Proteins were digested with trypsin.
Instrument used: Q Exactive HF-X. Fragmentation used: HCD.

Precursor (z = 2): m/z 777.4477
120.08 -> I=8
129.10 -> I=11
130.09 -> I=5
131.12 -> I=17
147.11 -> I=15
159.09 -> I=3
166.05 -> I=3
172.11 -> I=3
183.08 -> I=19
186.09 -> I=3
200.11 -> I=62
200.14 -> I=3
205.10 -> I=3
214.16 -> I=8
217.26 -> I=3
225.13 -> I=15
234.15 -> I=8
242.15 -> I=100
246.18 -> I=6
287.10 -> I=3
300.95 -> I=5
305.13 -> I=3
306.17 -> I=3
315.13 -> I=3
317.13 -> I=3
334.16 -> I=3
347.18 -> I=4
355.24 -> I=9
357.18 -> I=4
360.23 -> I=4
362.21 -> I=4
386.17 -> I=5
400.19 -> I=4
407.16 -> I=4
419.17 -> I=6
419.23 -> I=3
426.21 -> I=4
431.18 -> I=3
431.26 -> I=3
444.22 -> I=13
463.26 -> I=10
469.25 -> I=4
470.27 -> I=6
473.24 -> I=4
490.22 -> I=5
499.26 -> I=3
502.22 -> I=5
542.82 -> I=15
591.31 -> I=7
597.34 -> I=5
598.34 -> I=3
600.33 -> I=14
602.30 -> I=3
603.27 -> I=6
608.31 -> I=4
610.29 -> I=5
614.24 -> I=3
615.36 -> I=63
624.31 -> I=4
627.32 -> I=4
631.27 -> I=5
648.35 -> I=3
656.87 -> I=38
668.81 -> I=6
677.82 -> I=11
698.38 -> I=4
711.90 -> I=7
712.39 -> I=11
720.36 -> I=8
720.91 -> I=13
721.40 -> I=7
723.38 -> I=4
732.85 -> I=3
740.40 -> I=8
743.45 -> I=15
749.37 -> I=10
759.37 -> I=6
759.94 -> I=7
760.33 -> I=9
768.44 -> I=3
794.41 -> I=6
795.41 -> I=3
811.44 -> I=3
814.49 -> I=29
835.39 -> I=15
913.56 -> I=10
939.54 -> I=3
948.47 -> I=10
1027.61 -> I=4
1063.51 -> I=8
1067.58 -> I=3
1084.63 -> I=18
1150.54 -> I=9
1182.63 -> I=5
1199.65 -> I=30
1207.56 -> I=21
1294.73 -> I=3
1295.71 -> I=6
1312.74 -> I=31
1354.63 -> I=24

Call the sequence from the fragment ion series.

With m/z 777.4477 and charge 2+, the precursor has a neutral mass of 1552.881 Da.

y series read C-terminus first; origin at water plus a proton (19.018):
y1 147.11: +128.09 = K
y2 246.18: +99.07 = V
y3 360.23: +114.05 = N
y4 431.26: +71.03 = A
y6 615.36: +184.10 = a gap that may be P + S (this step gives no order)
y7 743.45: +128.09 = K
y8 814.49: +71.04 = A
y9 913.56: +99.07 = V
y10 1027.61: +114.05 = N
y11 1084.63: +57.02 = G
y12 1199.65: +115.02 = a mass that would fit D
y13 1312.74: +113.09 = L/I
Remaining mass between the last y ion and MH+: 241.15 = a gap that may be L/I + Q (this step gives no order)

Here is the b series, read from the N-terminus and starting from a proton (1.007):
b2 242.15: +241.14 = a gap that may be L/I + Q (this step gives no order)
b3 355.24: +113.09 = L/I
b4 470.27: +115.03 = a mass that would fit D
b? 740.40: +270.13 = a gap that may be N + R (this step gives no order)
b? 811.44: +71.04 = A
b? 939.54: +128.10 = K

The steps fix {241.14}L{115.03}GNVAK{184.10}ANVK, where a mass stands for residues that they leave open. I and L are not distinguished.

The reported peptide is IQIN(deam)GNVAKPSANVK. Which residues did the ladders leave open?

IQ accounts for the 241.14 gap (calc. 241.143).
N(deam) accounts for the 115.03 gap (calc. 115.027).
PS accounts for the 184.10 gap (calc. 184.085).
The peptide's calculated mass is 1552.857 Da.

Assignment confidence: 99%
Interpreted peaks: {"147.11": "y1", "246.18": "y2", "360.23": "y3", "431.26": "y4", "615.36": "y6", "743.45": "y7", "814.49": "y8", "913.56": "y9", "1027.61": "y10", "1084.63": "y11", "542.82": "y11²⁺", "1199.65": "y12", "600.33": "y12²⁺", "1312.74": "y13", "656.87": "y13²⁺", "720.91": "y14²⁺", "242.15": "b2", "355.24": "b3", "470.27": "b4", "740.40": "b7", "811.44": "b8", "939.54": "b9", "129.10": "y1-H2O", "130.09": "y1-NH3", "597.34": "y6-H2O", "1182.63": "y12-NH3", "1294.73": "y13-H2O", "1295.71": "y13-NH3", "711.90": "y14-H2O²⁺", "712.39": "y14-NH3²⁺", "225.13": "b2-NH3", "624.31": "b6-NH3", "723.38": "b7-NH3", "794.41": "b8-NH3", "214.16": "a2", "768.44": "prec-H2O²⁺", "186.09": "int. AN", "287.10": "int. N(deam)GN", "357.18": "int. QIN(deam)", "386.17": "int. N(deam)GNV", "400.19": "int. IN(deam)GN", "469.25": "int. PSANV"}